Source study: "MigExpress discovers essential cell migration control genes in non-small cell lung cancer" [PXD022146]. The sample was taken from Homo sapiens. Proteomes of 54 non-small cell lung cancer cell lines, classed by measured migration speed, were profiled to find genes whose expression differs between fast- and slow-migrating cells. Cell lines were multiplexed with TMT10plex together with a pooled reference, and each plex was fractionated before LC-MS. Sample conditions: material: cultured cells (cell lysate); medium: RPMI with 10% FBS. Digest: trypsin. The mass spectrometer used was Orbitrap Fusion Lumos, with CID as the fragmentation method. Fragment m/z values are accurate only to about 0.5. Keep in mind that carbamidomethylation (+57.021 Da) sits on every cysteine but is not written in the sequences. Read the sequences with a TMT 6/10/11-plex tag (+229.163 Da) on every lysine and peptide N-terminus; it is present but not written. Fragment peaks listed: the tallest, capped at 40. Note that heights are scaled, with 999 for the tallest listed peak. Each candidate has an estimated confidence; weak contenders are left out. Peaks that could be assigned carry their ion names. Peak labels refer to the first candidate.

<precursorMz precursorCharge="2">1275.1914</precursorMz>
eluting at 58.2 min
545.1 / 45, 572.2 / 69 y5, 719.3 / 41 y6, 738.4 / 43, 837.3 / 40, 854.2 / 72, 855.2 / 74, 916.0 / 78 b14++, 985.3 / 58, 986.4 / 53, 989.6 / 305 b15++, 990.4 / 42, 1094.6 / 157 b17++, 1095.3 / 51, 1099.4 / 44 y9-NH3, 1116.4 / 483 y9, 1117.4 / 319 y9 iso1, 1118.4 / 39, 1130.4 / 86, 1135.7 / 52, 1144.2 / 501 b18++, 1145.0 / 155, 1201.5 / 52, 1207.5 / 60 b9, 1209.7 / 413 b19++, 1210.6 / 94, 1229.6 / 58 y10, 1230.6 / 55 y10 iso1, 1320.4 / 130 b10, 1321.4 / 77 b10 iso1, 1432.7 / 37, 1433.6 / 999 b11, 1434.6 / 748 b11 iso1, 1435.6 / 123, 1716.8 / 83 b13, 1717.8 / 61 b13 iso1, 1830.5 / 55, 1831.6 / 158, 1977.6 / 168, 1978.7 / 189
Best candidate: HEPIGVCGQIIPWNFPLVML
ID confidence: fairly confident, 90%
Modifications: only the fixed ones | Molecular formula: C117[13C]4H186N27[15N]O28S2 | Calculated mass: 2548.3537 Da | Backbone bonds with an ion: 9 of 19